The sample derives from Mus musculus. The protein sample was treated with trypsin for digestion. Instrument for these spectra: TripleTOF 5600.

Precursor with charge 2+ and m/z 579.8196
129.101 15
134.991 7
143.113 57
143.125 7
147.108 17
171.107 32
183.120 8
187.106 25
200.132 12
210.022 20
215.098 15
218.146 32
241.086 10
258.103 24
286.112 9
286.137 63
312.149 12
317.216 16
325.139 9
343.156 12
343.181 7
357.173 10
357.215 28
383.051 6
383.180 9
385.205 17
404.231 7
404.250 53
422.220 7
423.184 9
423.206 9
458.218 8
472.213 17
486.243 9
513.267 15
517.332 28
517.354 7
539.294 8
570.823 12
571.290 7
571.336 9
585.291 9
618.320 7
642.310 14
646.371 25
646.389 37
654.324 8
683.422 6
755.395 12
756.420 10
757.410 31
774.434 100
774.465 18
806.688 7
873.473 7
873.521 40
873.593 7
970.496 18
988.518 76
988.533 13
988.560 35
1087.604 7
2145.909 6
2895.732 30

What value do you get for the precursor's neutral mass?
1157.625 Da, from (m/z − 1.00728) × 2.

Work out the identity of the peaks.
218.146 = y2; 317.216 = y3; 404.250 = y4; 517.332 = y5; 646.371 = y6; 774.434 = y7; 873.521 = y8; 988.533 = y9; 286.137 = b3; 385.205 = b4; 513.267 = b5; 642.310 = b6; 755.395 = b7; 129.101 = y1-H2O; 756.420 = y7-H2O; 757.410 = y7-NH3; 357.215 = a4; 570.823 = parent-H2O++; 357.173 = int(VQE)

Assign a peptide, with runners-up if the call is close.
GLDVQEISVAK (confidence 99%)

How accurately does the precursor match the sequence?
The mass error is -3.9 ppm, as the calculated m/z is 579.8219.